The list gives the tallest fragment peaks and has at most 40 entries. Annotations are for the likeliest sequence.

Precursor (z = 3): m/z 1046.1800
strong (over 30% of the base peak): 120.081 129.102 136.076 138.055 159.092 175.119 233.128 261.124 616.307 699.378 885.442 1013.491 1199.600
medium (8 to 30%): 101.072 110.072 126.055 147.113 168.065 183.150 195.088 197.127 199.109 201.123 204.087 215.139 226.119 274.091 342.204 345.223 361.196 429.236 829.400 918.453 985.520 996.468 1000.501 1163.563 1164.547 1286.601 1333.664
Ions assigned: 175.119 y1, 345.223 y3, 699.378 y6, 885.442 y8, 1013.491 y9, 1286.601 y11, 429.236 b4, 985.520 b9, 1199.600 b11, 996.468 y9-NH3, 226.119 internal PQ, 233.128 internal PY-CO, 261.124 internal PY, 101.072 imm. Q, 120.081 imm. F, 136.076 imm. Y, 159.092 imm. W
Best hit: VSELIAKEDVDFLPYMSWQGEPQEAVR (90%)
Modifications: none; Calculated monoisotopic mass: 3135.5223 Da; Matched intensity: 60%; Backbone bonds with an ion: 9 of 26; From protein: Protein mono-ADP-ribosyltransferase PARP4 (PARP4, Q9UKK3); Protein's organism: Homo sapiens; Precursor neutral mass: 3135.518 Da; Residues whose order the peaks leave open: V1-L4, I5-D9, V10-D11, F12-M16, S17-W18, G20-E21, P22-E24, A25-V26

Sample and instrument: The specimen is from Homo sapiens. The study profiles proteomes of primary human endothelial cells and fibroblasts activated with interleukin 1-beta, fractionated into secreted, cytoplasmic and nuclear proteins, to define cell type-specific inflammatory signatures. This dataset holds the cytoplasmic fraction of untreated (control) normal human dermal fibroblasts, with biological and technical replicates. Conditions of this sample: material: primary fibroblasts; treatment: untreated control; extract: cytoplasmic fraction; method: LC-MS/MS data-dependent, Q Exactive, label-free. The digesting enzyme was trypsin. Frag. method: HCD.